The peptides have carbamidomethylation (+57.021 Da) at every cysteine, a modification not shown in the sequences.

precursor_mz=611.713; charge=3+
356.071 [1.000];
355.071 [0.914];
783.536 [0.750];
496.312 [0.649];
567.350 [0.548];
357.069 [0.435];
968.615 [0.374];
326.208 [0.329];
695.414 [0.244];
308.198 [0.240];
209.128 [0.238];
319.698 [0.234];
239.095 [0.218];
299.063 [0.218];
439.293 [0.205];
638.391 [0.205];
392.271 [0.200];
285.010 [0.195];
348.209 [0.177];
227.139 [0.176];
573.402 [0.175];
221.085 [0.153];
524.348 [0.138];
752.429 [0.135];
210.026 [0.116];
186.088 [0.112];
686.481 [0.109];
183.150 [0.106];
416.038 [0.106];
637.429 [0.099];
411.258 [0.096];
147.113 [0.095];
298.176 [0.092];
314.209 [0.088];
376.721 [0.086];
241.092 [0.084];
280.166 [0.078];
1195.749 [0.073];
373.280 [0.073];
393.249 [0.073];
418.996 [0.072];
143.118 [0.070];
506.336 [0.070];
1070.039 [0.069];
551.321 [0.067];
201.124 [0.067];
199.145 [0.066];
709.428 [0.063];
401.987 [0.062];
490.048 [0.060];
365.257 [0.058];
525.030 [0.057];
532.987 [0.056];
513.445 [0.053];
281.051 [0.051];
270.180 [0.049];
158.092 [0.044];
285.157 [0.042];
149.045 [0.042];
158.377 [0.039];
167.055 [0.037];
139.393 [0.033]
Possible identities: {"[Delta:H(2)C(2)]-VTVLGAAGGIGQPLSLLLK": "90%"}
Modifications: an acetaldehyde adduct on the N-terminus; Calculated monoisotopic mass: 1832.1135 Da; Intensity explained: 52%; Backbone bonds with an ion: 14 of 18; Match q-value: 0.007; Organism: Gibberella zeae; Measured neutral mass: 1832.117 Da
Explained peaks: 147.113 (y_1); 158.092 (int(GQ-28)); 186.088 (int(GQ)); 199.145 (a_2); 201.124 (int(TV)); 209.128 (b_2-18); 227.139 (b_2); 270.180 (int(VLG)); 280.166 (int(PLS-18)); 285.157 (int(GGIG)); 298.176 (int(PLS)); 308.198 (b_3-18); 314.209 (int(TVL)); 326.208 (b_3); 373.280 (y_3); 392.271 (y_7^2); 439.293 (b_4); 496.312 (b_5); 524.348 (int(PLSLL)); 567.350 (b_6); 573.402 (y_5); 637.429 (int(PLSLLL)); 638.391 (b_7); 686.481 (y_6); 695.414 (b_8); 752.429 (b_9); 783.536 (y_7); 968.615 (y_9); 1195.749 (y_12)

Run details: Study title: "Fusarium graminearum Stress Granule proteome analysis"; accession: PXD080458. In terms of species, the sample is from Fusarium graminearum. The sample: extract: stress granule-enriched fraction. Proteolysis: trypsin. The data come from Q Exactive.